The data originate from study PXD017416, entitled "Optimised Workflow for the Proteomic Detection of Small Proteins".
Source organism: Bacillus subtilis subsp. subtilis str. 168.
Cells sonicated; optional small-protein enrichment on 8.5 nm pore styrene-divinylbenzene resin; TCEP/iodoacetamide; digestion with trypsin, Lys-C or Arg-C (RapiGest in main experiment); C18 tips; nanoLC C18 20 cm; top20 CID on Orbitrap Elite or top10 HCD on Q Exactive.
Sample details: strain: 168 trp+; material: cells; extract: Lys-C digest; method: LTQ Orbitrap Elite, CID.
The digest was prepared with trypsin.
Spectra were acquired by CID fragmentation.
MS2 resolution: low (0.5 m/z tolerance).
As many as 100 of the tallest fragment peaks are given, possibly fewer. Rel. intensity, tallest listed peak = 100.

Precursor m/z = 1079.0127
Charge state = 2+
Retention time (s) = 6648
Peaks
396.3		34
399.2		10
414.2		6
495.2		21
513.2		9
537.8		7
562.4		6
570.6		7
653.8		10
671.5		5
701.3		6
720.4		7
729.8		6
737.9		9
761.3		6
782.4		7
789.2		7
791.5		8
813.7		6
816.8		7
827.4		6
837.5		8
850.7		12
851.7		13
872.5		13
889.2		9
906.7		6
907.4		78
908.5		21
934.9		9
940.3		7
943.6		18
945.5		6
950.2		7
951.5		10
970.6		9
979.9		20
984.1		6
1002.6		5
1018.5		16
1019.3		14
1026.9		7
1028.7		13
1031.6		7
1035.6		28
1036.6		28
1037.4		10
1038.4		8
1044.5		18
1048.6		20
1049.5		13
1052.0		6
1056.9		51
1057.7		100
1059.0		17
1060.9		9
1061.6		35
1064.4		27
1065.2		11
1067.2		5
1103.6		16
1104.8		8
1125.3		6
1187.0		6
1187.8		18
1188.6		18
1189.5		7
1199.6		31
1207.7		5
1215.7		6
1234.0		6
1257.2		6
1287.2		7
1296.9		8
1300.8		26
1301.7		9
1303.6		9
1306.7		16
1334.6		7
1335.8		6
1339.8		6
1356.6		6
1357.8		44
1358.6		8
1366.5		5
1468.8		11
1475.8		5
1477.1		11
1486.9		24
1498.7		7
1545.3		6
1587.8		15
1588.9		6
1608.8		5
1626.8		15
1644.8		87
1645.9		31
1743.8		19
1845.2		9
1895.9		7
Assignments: y3 +HDK 399.2; y4 +Y 562.4; y7 +PFT 907.4; y9 +YE 1199.6; y10 +T 1300.8; y11 +G 1357.8; y12 +E 1486.9; y13 +T 1587.8; y14 +G 1644.8; y15 +V 1743.8; y15++ 872.5; y16 +T 1845.2; y17++ +L 979.9; b4 414.2; b5 +V 513.2; b7 +GT 671.5; b17 1895.9; y8-H2O 1018.5; y11-H2O 1339.8; y12-H2O 1468.8; y14-H2O 1626.8; b4-H2O 396.3; b5-H2O 495.2; b8-H2O 782.4; b11-H2O 1103.6; y7 13C 908.5; b11-H2O 13C 1104.8; y10 13C 1301.7; y11 13C 1358.6; y13 13C 1588.9; y14 13C 1645.9
First choice: (+43.01)-GVLTVGTEGTYEPFTYHDK
Match probability: 0.80
Other candidates: anything else, 0.20
Observed mass: 2156.011 Da